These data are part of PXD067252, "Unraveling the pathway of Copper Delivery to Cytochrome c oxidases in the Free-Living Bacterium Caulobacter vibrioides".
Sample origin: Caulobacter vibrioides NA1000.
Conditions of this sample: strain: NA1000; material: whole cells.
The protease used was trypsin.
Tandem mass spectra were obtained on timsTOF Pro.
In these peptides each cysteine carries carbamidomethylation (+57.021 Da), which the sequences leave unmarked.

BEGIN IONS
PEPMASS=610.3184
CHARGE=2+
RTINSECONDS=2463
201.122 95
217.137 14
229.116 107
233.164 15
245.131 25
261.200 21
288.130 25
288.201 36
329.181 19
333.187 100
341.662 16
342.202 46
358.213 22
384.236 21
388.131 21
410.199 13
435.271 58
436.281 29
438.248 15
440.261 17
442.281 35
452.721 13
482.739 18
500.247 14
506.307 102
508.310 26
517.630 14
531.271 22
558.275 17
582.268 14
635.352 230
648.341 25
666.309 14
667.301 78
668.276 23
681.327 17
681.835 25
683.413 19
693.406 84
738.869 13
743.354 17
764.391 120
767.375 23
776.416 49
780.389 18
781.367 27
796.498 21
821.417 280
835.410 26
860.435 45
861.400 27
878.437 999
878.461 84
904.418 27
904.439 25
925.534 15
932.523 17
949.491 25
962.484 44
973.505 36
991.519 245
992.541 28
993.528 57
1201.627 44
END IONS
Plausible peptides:
#1 DLLGGEEAFLR 99%
Modified residues: none
Precursor error: -1.8 ppm
Matched intensity: 64%
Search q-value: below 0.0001
Species: Caulobacter vibrioides
Neutral mass: 1218.622 Da
Annotation:
y(2)+	288.201
y(3)+	435.271
y(4)+	506.307
y(5)+	635.352
y(6)+	764.391
y(7)+	821.417
y(8)+	878.437
y(9)+	991.519
b(2)+	229.116
b(3)+	342.202
y(8)-H2O+	860.435
y(8)-NH3+	861.400
y(9)-H2O+	973.505
a(2)+	201.122